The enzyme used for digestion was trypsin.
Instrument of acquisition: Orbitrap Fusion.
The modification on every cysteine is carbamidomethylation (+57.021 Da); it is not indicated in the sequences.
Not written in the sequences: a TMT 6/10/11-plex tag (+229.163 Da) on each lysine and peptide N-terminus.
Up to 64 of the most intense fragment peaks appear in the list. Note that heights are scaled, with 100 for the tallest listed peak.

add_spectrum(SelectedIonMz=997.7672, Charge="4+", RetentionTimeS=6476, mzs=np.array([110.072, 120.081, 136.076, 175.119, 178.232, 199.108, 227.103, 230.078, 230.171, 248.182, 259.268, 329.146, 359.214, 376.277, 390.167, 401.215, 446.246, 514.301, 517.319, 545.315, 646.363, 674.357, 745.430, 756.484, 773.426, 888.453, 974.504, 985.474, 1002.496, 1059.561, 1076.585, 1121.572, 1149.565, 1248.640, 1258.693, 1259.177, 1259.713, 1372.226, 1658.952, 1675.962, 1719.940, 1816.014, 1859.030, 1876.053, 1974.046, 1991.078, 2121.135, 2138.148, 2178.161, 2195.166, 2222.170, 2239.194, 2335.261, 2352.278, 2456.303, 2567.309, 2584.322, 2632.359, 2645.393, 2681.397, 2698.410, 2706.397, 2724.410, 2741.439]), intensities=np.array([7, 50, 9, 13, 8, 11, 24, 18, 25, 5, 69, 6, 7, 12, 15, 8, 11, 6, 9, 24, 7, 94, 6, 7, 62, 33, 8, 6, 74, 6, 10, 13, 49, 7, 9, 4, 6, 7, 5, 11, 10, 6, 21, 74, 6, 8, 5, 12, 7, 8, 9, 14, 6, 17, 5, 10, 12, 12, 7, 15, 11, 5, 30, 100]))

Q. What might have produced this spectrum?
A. ESVEVNNFVPEYLTFDAEKLEGTFTRLPER (90%)

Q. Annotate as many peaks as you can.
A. 120.081 -> F immonium; 136.076 -> Y immonium; 175.119 -> y1; 199.108 -> int PE-CO; 227.103 -> int PE; 230.171 -> whole tag; 359.214 -> b1; 390.167 -> int PEY; 401.215 -> y3; 446.246 -> b2; 514.301 -> y4; 517.319 -> a3; 545.315 -> b3; 646.363 -> a4; 674.357 -> b4; 745.430 -> a5; 773.426 -> b5; 1059.561 -> y9-NH3; 1076.585 -> y9; 1658.952 -> y12-NH3; 1675.962 -> y12; 1859.030 -> y14-NH3; 1876.053 -> y14; 1974.046 -> y15-NH3; 1991.078 -> y15; 2121.135 -> y16-NH3; 2138.148 -> y16; 2222.170 -> y17-NH3; 2239.194 -> y17; 2335.261 -> y18-NH3; 2352.278 -> y18; 2724.410 -> y21-NH3; 2741.439 -> y21

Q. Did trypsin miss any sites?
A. The chain stayed uncut after K19 and R26, which makes 2.

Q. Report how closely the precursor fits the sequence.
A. The calculated value is m/z 997.7741, and the resulting error is -6.9 ppm.